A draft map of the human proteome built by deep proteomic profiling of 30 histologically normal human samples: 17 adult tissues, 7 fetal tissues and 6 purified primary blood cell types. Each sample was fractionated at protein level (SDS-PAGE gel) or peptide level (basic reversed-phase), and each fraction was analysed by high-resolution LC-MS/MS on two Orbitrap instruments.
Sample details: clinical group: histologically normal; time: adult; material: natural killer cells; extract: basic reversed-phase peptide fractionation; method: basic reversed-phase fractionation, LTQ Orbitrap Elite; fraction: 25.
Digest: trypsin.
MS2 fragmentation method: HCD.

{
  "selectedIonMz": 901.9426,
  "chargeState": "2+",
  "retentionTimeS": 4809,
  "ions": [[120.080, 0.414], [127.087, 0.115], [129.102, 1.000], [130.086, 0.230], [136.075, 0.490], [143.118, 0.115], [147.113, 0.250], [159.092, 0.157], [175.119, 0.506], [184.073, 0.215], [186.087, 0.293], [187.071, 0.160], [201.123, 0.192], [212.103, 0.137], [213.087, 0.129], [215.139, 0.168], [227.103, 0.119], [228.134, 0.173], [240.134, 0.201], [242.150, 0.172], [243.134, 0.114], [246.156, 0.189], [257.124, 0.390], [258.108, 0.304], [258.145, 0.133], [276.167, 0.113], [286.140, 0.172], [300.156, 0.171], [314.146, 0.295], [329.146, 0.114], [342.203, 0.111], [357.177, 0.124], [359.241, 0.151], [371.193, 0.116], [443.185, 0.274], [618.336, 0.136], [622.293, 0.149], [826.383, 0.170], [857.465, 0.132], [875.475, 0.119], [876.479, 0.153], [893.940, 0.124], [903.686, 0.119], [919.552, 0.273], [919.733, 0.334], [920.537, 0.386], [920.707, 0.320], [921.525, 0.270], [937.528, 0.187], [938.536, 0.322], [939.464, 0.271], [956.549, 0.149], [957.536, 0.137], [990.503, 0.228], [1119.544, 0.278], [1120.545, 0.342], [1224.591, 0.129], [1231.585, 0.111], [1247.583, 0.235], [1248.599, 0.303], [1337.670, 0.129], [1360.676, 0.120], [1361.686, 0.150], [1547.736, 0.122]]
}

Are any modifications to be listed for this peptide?
Yes. Modification entry: carbamylation on the N-terminus and carbamidomethylation on C13.

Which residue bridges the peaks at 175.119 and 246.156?
The two peaks differ by 71.037; this matches alanine (A), residue mass 71.037.

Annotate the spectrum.
175.119 [y1], 257.124 [b3], 1120.545 [y10 isotope], 258.108 [internal-AGE], 314.146 [b4], 186.087 [b2], 1119.544 [y10], 443.185 [b5], 990.503 [y9], 240.134 [internal-SGL-18], 246.156 [y2], 300.156 [internal-GEL], 359.241 [y3], 1361.686 [y12 isotope], 618.336 [y5], 258.145 [internal-SGL], 857.465 [y8-18], 1360.676 [y12], 875.475 [y8], 371.193 [internal-ELQ], 329.146 [internal-AAGE]

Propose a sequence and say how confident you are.
(+43.01)-AAAGELQEDSGLC(+57.02)VLAR, firm, 99%

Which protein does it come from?
EF-hand domain-containing protein D2 (EFHD2, Q96C19), residues 160 to 176.

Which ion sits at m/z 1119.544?
The ion y10 accounts for m/z 1119.544: the last 10 residues (EDSGLCVLAR), charge 1+.

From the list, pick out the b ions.
b2, b3, b4 and b5.

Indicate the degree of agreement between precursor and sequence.
The m/z should be 901.9387 in theory, so the error is +4.3 ppm.